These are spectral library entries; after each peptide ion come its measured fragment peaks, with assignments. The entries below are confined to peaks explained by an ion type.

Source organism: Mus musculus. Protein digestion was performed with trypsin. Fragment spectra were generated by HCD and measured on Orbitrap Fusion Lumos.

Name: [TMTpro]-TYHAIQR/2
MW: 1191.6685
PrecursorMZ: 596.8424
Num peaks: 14
110.0711 31 Imm-H
175.1188 90 y1
286.1515 30 y2-NH3
389.2133 100 b4(2+)
406.2623 31 b1
487.2982 31 y4
569.3254 40 b2
588.3286 47 p-NH3(2+)
624.3626 25 y5
678.3867 25 a3
706.3862 46 b3
777.4210 36 b4
787.4202 52 y6
890.5080 40 b5
ID confidence: 99%

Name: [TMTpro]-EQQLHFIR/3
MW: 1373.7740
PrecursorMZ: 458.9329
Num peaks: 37
101.0710 26 Imm-Q
102.0550 9 Imm-E
110.0713 59 Imm-H
120.0808 5 Imm-F
158.0924 5 y1-NH3
175.1189 53 y1
233.1647 14 int. FI-CO
251.1505 10 int. LH
257.1393 13 int. HF-CO
261.1598 6 int. FI
271.1769 5 y2-NH3
285.1347 22 int. HF
286.6690 38 y4(2+)
288.2031 21 y2
305.2144 28 tag ion
398.2185 13 int. LHF
406.2628 12 a1
418.2450 11 y3-NH3
434.2572 85 b1
435.2717 84 y3
453.2574 7 p-NH3(3+)
462.7574 5 y7-NH3(2+)
470.7628 4 b5(2+)
534.3203 7 a2
555.3032 11 y4-NH3
562.3161 67 b2
572.3309 100 y4
662.3776 13 a3
673.3501 4 b3-NH3
685.4154 44 y5
690.3742 56 b3
775.4622 7 a4
796.4464 11 y6-NH3
803.4625 14 b4
813.4737 16 y6
924.5004 10 y7-NH3
941.5310 16 y7
ID confidence: 99%

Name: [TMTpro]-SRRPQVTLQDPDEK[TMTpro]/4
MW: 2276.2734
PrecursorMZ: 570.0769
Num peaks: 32
102.0551 3 Imm-E
185.0923 7 int. DP-CO
213.0872 14 int. DP
281.6798 3 y2-H2O(2+)
305.2147 7 tag ion
342.1298 4 int. PDE
377.2315 5 b7(3+)
387.7201 8 y4-H2O(2+)
396.7255 19 y4(2+)
451.3205 39 y1
457.6120 12 b9(3+)
495.9541 95 b10(3+)
506.3055 3 b6-NH3(2+)
556.3389 4 b7-H2O(2+)
556.8300 6 b7-NH3(2+)
562.3528 13 y2-H2O
565.3423 7 b7(2+)
566.6479 13 b12(3+)
580.3636 33 y2
613.3716 7 b8-NH3(2+)
621.8856 13 b8(2+)
677.3870 8 y3-H2O
685.9144 18 b9(2+)
695.3905 29 y3
734.4219 4 b10-H2O(2+)
734.9152 29 b10-NH3(2+)
743.4278 100 b10(2+)
774.4340 4 y4-H2O
792.4441 19 y4
840.9560 3 b12-NH3(2+)
849.4678 12 b12(2+)
907.4705 3 y5
ID confidence: 99%